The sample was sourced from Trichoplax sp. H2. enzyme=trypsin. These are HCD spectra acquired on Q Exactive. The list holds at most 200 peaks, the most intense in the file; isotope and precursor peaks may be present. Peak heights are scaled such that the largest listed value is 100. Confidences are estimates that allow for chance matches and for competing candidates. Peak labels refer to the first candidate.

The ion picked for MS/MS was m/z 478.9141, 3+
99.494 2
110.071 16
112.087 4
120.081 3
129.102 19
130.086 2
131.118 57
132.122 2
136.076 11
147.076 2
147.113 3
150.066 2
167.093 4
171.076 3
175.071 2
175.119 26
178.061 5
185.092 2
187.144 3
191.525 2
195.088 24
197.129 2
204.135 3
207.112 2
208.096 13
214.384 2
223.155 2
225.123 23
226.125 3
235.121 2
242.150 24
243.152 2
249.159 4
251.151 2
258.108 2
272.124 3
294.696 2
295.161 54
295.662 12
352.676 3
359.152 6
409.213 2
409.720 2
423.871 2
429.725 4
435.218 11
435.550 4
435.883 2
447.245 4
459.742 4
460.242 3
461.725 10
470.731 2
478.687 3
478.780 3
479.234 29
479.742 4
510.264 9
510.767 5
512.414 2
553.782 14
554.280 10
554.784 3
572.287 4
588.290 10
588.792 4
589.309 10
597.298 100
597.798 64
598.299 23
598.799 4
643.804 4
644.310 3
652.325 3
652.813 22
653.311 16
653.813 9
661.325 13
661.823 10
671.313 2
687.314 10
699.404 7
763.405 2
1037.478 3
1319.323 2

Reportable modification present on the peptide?
None to report.

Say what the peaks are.
y1	175.119
y5	589.309
y5(2+)	295.161
y6(2+)	352.676
y7(2+)	409.213
y8(2+)	459.742
y9(2+)	510.264
y10(2+)	553.782
y11(2+)	597.298
y12(2+)	661.325
b2	242.150
y5-NH3	572.287
y6-NH3	687.314
y11-H2O(2+)	588.290
y12-H2O(2+)	652.325
y12-NH3(2+)	652.813
b2-NH3	225.123
SS-CO internal	147.076
SS internal	175.071
imm(R-NH3)	112.087
b2-NH3 iso1	226.125
b2 iso1	243.152
y5(2+) iso1	295.662
y8(2+) iso1	460.242
y9(2+) iso1	510.767
y10(2+) iso1	554.280
y10(2+) iso2	554.784
y11-H2O(2+) iso1	588.792
y11(2+) iso1	597.798
y11(2+) iso2	598.299
y11(2+) iso3	598.799
y12-NH3(2+) iso1	653.311
y12-NH3(2+) iso2	653.813
y12(2+) iso1	661.823

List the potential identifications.
LQSSTTIDSNGRR
Match probability: 99%

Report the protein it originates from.
Large ribosomal subunit protein eL28 (TRIADDRAFT_63092, B3RP55, Trichoplax adhaerens), residues 76 to 88.